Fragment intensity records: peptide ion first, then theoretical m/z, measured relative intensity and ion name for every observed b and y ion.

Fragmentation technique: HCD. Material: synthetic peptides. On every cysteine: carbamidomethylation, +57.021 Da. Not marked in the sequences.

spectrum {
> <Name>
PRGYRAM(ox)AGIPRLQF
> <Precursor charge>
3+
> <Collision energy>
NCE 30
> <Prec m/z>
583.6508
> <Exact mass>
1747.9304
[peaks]
166.086;0.28[y1] 254.161;0.14[b2] 294.145;0.04[y2] 315.677;0.12[b5²⁺]
330.695;0.02[y5²⁺] 351.196;0.03[b6²⁺] 424.713;0.04[b7²⁺] 545.285;0.30[b10²⁺]
563.330;1.00[y4] 660.383;0.43[y5] 719.885;0.22[y12²⁺] 748.396;0.26[y13²⁺]
773.467;0.04[y6] 830.488;0.12[y7] 901.525;0.11[y8]
}

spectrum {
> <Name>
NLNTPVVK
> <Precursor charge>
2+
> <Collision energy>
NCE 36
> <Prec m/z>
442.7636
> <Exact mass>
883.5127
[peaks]
147.113;0.46[y1] 221.655;0.02[y4²⁺] 228.134;0.23[b2] 246.181;0.68[y2]
342.177;0.03[b3] 345.250;0.08[y3] 442.302;1.00[y4] 443.225;0.01[b4]
543.350;0.18[y5] 657.393;0.31[y6] 770.477;0.04[y7]
}

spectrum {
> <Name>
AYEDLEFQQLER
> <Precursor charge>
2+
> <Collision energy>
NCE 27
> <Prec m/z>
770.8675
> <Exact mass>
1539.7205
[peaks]
175.119;0.22[y1] 235.108;0.84[b2] 304.162;0.29[y2] 364.150;0.17[b3]
410.719;0.01[y6²⁺] 417.246;0.26[y3] 475.241;0.01[y7²⁺] 479.177;0.39[b4]
531.783;0.03[y8²⁺] 545.304;0.40[y4] 592.261;0.17[b5] 653.817;0.04[y10²⁺]
673.363;0.51[y5] 721.304;0.14[b6] 735.349;0.03[y11²⁺] 820.431;1.00[y6]
868.372;0.04[b7] 949.474;0.90[y7] 996.431;0.02[b8] 1062.558;0.30[y8]
1124.490;0.02[b9] 1177.585;0.49[y9] 1237.573;0.02[b10] 1306.627;0.40[y10]
1366.616;0.01[b11] 1469.691;0.01[y11]
}

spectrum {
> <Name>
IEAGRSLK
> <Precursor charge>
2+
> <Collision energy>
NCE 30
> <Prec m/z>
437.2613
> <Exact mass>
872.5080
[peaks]
147.113;0.34[y1] 243.134;0.30[b2] 260.197;0.09[y2] 316.198;0.08[y6²⁺]
347.229;0.02[y3] 380.719;0.11[y7²⁺] 560.352;0.12[y5] 631.389;1.00[y6]
727.410;0.08[b7] 760.431;0.65[y7]
}

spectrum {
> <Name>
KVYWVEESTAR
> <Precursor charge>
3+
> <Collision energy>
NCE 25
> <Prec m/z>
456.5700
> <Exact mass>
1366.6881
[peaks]
174.106;0.02[y3²⁺] 175.119;0.12[y1] 217.622;0.06[y4²⁺] 228.171;0.04[b2]
246.156;0.19[y2] 282.143;0.02[y5²⁺] 289.160;0.09[b4²⁺] 338.694;0.04[b5²⁺]
346.664;0.05[y6²⁺] 347.204;0.26[y3] 391.234;0.10[b3] 396.198;0.03[y7²⁺]
403.216;0.06[b6²⁺] 434.236;0.88[y4] 467.737;0.02[b7²⁺] 489.238;0.02[y8²⁺]
511.253;0.01[b8²⁺] 561.777;0.01[b9²⁺] 563.278;1.00[y5] 570.770;0.01[y9²⁺]
577.313;0.75[b4] 676.382;0.63[b5] 692.321;0.73[y6] 791.389;0.03[y7]
805.424;0.22[b6] 934.467;0.05[b7]
}

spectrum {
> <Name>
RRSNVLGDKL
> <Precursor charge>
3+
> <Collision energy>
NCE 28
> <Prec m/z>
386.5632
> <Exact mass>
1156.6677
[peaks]
132.102;0.09[y1] 157.108;0.01[b2²⁺] 200.624;0.01[b3²⁺] 257.646;0.02[b4²⁺]
260.197;0.03[y2] 307.180;0.03[b5²⁺] 313.210;0.01[b2] 363.722;0.06[b6²⁺]
375.224;0.02[y3] 392.233;0.11[b7²⁺] 400.242;0.01[b3] 432.245;0.02[y4]
449.746;1.00[b8²⁺] 501.291;0.01[y9²⁺] 513.794;0.28[b9²⁺] 514.284;0.18[b4]
545.329;0.01[y5] 613.353;0.01[b5] 726.437;0.01[b6] 783.458;0.01[b7]
898.485;0.01[b8]
}

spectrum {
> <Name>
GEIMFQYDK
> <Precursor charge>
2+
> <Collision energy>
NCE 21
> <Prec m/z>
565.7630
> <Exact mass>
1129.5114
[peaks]
147.113;0.06[y1] 187.071;0.44[b2] 262.140;0.04[y2] 300.155;0.54[b3]
416.189;0.03[y6²⁺] 425.203;0.11[y3] 431.196;0.10[b4] 472.731;0.53[y7²⁺]
553.262;0.19[y4] 578.264;0.08[b5] 700.330;0.71[y5] 706.323;0.08[b6]
831.371;1.00[y6] 869.386;0.04[b7] 944.455;0.47[y7] 984.413;0.03[b8]
}

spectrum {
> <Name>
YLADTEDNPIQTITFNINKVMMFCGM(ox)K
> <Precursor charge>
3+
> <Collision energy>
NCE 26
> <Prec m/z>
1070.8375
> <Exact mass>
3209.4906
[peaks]
277.155;1.00[b2] 348.192;0.32[b3] 351.170;0.09[y3] 463.219;0.30[b4]
564.266;0.13[b5] 693.309;0.11[b6] 744.845;0.13[y12²⁺] 808.336;0.15[b7]
868.903;0.31[y14²⁺] 920.350;0.17[y7] 922.379;0.21[b8] 1039.998;0.36[y17²⁺]
1145.067;0.85[y19²⁺] 1202.088;0.21[y20²⁺] 1259.602;0.54[y21²⁺] 1324.123;0.34[y22²⁺]
1374.640;0.36[y11] 1374.647;0.36[y23²⁺] 1459.182;0.14[b25²⁺] 1467.679;0.73[y25²⁺]
}